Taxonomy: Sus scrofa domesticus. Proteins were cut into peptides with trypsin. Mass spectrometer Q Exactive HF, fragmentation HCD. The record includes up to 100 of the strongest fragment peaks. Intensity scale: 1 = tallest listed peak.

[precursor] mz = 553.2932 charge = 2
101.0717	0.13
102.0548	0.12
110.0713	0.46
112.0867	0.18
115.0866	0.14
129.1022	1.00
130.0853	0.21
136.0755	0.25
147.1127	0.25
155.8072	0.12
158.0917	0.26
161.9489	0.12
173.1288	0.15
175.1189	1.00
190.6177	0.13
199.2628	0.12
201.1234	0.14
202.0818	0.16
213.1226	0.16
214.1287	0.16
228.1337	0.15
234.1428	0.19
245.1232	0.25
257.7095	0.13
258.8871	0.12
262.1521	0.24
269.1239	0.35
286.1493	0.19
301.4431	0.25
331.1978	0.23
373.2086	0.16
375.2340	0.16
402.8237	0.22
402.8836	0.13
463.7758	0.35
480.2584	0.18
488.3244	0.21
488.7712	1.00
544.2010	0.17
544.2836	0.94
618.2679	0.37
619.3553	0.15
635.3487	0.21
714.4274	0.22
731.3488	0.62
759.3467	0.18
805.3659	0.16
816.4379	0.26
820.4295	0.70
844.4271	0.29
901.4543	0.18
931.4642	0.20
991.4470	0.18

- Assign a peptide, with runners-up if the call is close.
  ERSNMLLSR
Match confidence: 99%
Lower-ranked matches: none in contention

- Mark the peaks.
  y1 = 175.1189; y2 = 262.1521; y3 = 375.2340; y4 = 488.3244; y5 = 619.3553; y7 = 820.4295; y8(2+) = 488.7712; b2 = 286.1493; b5 = 618.2679; b6 = 731.3488; b7 = 844.4271; b8 = 931.4642; y1-NH3 = 158.0917; y2-NH3 = 245.1232; y8-NH3(2+) = 480.2584; b2-NH3 = 269.1239; a1 = 102.0548; a7 = 816.4379; parent-H2O(2+) = 544.2836; int LS-CO = 173.1288; int LS = 201.1234; int SN = 202.0818; imm R-NH3 = 112.0867

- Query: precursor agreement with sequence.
  Against the calculated m/z of 553.2928, the error is +0.8 ppm.